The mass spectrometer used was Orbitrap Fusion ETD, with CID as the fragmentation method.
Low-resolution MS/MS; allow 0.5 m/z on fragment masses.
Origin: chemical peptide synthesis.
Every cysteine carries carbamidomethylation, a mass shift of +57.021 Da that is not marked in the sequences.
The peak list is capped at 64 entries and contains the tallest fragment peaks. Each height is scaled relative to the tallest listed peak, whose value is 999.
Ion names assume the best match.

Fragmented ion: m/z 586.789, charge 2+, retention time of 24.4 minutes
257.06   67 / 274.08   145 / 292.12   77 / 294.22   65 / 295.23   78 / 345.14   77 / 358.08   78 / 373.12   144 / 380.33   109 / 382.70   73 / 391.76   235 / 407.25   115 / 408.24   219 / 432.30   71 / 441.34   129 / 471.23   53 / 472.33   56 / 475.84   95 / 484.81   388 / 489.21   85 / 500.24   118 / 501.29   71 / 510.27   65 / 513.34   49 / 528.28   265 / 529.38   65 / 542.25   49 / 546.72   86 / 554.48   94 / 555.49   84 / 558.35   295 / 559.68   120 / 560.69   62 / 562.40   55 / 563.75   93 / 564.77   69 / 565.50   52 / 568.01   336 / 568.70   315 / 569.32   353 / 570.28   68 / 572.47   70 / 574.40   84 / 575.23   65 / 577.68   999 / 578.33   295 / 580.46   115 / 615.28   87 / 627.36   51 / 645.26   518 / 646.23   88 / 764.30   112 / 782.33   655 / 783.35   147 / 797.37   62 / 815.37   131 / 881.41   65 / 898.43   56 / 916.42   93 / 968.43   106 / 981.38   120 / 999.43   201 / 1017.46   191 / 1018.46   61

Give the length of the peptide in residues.
Length: 11 residues.

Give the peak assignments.
257.06 y2 +TH | 358.08 y3 +T | 471.23 y4 +L | 645.26 y6 +SS | 782.33 y7 +H | 391.76 y7^2+ | 881.41 y8 +V | 441.34 y8^2+ | 968.43 y9 +S | 484.81 y9^2+ | 292.12 b3 +GFS | 528.28 b5 +VH | 615.28 b6 +S | 815.37 b8 +SL | 408.24 b8^2+ | 916.42 b9 +T | 1017.46 b10 +T | 627.36 y6-18 | 764.30 y7-18 | 274.08 b3-18 | 373.12 b4-18 | 510.27 b5-18 | 797.37 b8-18 | 898.43 b9-18 | 999.43 b10-18 | 500.24 a5 or b10-18^2+ | 558.35 y5 or y10^2+ | 577.68 p-18^2+ | 529.38 b5 13C | 646.23 y6 13C | 783.35 y7 13C | 1018.46 b10 13C

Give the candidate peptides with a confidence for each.
GFSVHSSLTTH
Match probability: 0.99
Other contenders: none

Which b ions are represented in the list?
b3, b5, b6, b8, b9 and b10.